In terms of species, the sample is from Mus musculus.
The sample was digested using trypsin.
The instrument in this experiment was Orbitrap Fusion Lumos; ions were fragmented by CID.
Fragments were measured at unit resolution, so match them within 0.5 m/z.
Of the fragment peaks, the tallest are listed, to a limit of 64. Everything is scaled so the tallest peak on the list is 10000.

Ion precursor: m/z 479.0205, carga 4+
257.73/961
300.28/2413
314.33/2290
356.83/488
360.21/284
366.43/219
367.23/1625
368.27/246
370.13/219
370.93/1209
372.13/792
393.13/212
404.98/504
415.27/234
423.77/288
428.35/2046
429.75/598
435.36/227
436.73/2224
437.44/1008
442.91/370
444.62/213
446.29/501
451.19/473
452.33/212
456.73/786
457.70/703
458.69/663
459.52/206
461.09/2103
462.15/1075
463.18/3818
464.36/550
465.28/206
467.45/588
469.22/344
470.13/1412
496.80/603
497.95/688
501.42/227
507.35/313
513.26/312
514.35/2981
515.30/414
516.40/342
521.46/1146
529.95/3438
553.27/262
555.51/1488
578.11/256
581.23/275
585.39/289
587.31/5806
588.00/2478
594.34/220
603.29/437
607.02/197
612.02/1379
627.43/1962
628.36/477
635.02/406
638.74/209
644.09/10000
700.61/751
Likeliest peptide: (tmt)-HFLLDGELRPLAM(ox)R [99%]
PTMs: a TMT 6/10/11-plex tag on the N-terminus and oxidation on M13; Elemental formula: C83[13C]4H142N23[15N]O22S; Calculated mass: 1912.0556 Da; Error: -1.4 ppm; Share of listed intensity explained: 54%; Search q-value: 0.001; Source protein: Laminin subunit alpha-3 (Lama3, Q61789); Species: Mus musculus; Residues whose order the peaks leave open: G6-E7, L8-R9, A12-R14
Assigned peaks: 393.13 -> y3, 603.29 -> y5, 436.73 -> y7 2+, 529.95 -> y9 2+, 587.31 -> y10 2+, 644.09 -> y11 2+, 367.23 -> b1, 514.35 -> b2, 257.73 -> b2 2+, 627.43 -> b3, 314.33 -> b3 2+, 370.93 -> b4 2+, 470.13 -> b10 3+, 428.35 -> b5 2+ or y7-NH3 2+, 368.27 -> b1 13C, 515.30 -> b2 13C, 628.36 -> b3 13C